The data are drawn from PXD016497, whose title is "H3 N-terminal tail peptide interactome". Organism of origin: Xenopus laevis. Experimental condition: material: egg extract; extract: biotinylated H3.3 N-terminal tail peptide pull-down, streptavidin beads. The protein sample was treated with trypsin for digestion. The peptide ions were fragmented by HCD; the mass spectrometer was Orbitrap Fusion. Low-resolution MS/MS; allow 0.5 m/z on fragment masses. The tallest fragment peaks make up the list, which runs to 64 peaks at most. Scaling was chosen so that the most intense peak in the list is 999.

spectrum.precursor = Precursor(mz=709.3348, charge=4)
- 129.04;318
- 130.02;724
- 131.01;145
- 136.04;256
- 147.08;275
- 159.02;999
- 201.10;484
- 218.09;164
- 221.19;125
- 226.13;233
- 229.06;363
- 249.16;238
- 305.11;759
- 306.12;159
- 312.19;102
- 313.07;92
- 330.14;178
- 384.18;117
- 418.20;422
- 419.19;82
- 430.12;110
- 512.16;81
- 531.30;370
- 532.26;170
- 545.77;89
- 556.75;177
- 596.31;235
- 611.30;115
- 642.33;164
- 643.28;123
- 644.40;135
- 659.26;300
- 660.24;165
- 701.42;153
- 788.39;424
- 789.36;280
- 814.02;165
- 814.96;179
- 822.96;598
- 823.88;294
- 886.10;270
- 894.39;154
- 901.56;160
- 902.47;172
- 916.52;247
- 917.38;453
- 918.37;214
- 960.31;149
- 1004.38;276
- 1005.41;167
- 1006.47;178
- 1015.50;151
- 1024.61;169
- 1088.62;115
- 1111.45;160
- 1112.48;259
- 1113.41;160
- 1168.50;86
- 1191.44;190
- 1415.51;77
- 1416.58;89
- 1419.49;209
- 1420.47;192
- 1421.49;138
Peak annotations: 147.08 is y1; 218.09 is y2; 305.11 is y3; 418.20 is y4; 531.30 is y5; 659.26 is y6; 788.39 is y7; 917.38 is y8; 1004.38 is y9; 1415.51 is y12; 556.75 is y14+++; 229.06 is b2; 330.14 is b3; 1419.49 is b12; 822.96 is b14++; 1088.62 is b18++; 129.04 is y1-H2O; 130.02 is y1-NH3; 642.33 is y6-NH3; 312.19 is b3-H2O; 701.42 is b12-H2O++; 814.02 is b14-H2O++; 201.10 is a2; 159.02 is imm. W; 419.19 is y4 isotope; 532.26 is y5 isotope; 660.24 is y6 isotope; 789.36 is y7 isotope; 918.37 is y8 isotope; 1005.41 is y9 isotope; 1420.47 is b12 isotope
Sequence: VETFFKDDANHDPQWSEEQLISAK (99%)
Modified residues: none | Chemical formula: C126H184N32O43 | Precursor mass error: -3.3 ppm | Share of listed intensity explained: 64% | Backbone bonds with an ion: 14 of 23 | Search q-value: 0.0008 | Stretches of unproven order: V1-E2, F4-N10, H11-D12, P13-Q14